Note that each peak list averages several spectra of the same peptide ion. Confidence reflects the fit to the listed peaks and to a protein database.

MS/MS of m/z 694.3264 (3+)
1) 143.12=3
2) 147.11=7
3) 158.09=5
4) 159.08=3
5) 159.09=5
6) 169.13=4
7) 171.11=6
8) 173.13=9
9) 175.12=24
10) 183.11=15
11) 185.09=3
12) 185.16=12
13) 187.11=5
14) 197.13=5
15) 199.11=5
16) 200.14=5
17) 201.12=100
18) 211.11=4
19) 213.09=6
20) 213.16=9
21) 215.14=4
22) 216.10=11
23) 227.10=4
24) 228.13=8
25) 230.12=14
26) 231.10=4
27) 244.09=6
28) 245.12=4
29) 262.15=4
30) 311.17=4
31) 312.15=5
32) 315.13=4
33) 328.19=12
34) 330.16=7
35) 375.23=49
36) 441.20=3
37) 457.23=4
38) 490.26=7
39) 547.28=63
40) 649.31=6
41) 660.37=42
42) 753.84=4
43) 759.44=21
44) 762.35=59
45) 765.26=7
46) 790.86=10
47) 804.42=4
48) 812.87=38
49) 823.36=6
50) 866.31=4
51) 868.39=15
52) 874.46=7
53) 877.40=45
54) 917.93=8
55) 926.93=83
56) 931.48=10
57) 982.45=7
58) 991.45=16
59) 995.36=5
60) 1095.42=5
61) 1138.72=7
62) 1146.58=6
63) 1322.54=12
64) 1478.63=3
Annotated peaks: 143.12 is int(IG-CO), 158.09 is y1-NH3, 159.08 is int(TG), 171.11 is int(IG), 175.12 is y1, 185.16 is int(VI-CO), 199.11 is int(TP), 201.12 is a2, 211.11 is b2-H2O, 213.09 is int(ET-H2O), 213.16 is int(VI), 216.10 is int(NT), 231.10 is int(ET), 244.09 is int(EN), 245.12 is y2-NH3, 262.15 is y2, 312.15 is int(VET-H2O), 328.19 is b3, 330.16 is int(VET), 375.23 is y3, 457.23 is b4, 490.26 is y4, 547.28 is y5, 660.37 is y6, 753.84 is y14-NH3 2+, 759.44 is y7, 762.35 is y14 2+, 812.87 is y15 2+, 868.39 is y16-H2O 2+, 874.46 is y8, 877.40 is y16 2+, 917.93 is y17-H2O 2+, 926.93 is y17 2+, 931.48 is y9, 982.45 is y18-H2O 2+, 991.45 is y18 2+, 1146.58 is y11, 1322.54 is b12
What it could be: {"VEVETPEENTGDVIGDLSR + a sodium ion in place of a proton (+21.982 Da) (site open)": "almost certain, 99%"}

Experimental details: Sampled organism(s): Escherichia coli. The method of fragmentation was HCD.